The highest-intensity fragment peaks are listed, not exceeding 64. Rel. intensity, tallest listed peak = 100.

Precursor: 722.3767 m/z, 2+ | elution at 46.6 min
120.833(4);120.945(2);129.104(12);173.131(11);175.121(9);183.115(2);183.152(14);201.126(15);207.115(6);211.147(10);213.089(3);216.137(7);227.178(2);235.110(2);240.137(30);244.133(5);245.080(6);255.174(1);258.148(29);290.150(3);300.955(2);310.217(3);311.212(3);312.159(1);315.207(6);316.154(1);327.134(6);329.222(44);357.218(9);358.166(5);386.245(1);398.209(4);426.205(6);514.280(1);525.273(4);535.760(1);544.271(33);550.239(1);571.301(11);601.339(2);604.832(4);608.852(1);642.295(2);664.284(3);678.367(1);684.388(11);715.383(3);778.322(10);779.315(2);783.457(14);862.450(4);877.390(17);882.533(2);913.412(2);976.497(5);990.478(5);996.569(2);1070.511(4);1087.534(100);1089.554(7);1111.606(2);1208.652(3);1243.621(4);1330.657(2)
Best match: ISGVPIVNNMEDR (almost certain, 99%)
PTMs: none; Precursor mass error: +13.9 ppm; Backbone bonds with an ion: 11 of 12; Source protein: Inosine-5'-monophosphate dehydrogenase (guaB, A0AAW9K2J8); Residues: 122-134; Measured neutral mass: 1442.739 Da; Residues whose order the peaks leave open: M10-E11
Peak annotations:
- y1, 175.12
- y2, 290.15
- y4, 550.24
- y5, 664.28
- y6, 778.32
- y7, 877.39
- y8, 990.48
- y9, 1087.53
- y9++, 544.27
- y11, 1243.62
- y12, 1330.66
- b2, 201.13
- b3, 258.15
- b4, 357.22
- y9-NH3, 1070.51
- y9-NH3++, 535.76
- b2-H2O, 183.12
- b3-H2O, 240.14
- a2, 173.13
- a4, 329.22
- internal PI-CO, 183.15
- internal PI, 211.15
- internal SGV, 244.13
- internal ED, 245.08
- internal VPI, 310.22

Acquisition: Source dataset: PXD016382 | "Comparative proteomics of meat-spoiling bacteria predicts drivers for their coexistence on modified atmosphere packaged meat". Digestion was done with trypsin. Instrument = Q Exactive HF-X; fragmentation = HCD.